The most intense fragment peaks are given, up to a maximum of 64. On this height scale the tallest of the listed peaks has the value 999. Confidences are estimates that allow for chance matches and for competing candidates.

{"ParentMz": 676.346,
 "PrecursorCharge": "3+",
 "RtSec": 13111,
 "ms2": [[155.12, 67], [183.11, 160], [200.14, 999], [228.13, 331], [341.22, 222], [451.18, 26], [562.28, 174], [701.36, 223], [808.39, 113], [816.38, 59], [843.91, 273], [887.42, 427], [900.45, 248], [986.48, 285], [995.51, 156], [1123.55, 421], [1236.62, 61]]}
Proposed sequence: NLLASYEIHVADYYLSR (99%)
Modified residues: none; Elemental formula: C93H139N23O28; Calculated mass: 2026.0160 Da; Bond coverage: 9 of 16; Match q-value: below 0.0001; Protein match: Outer membrane protein assembly factor BamD (bamD, Q88Q73); Residues: 171-187
Peak assignments:
mz,ion
200.14,a2
887.42,y7
1123.55,y9
228.13,b2
986.48,y8
843.91,y14^2+
900.45,y15^2+
701.36,y5
341.22,b3
562.28,y9^2+
808.39,y13^2+
1236.62,y10
816.38,y6
451.18,internal ASYE

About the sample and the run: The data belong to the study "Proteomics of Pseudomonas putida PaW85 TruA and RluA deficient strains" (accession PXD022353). The origin of the sample is Pseudomonas putida KT2440. Conditions of this sample: strain: PaW85 (KT2440 isogenic); material: whole cells; genotype: rluA deletion; medium: M9 glucose + casamino acids; time: mid-log phase. Proteins were cut into peptides with trypsin. Analysis was carried out on LTQ Orbitrap XL.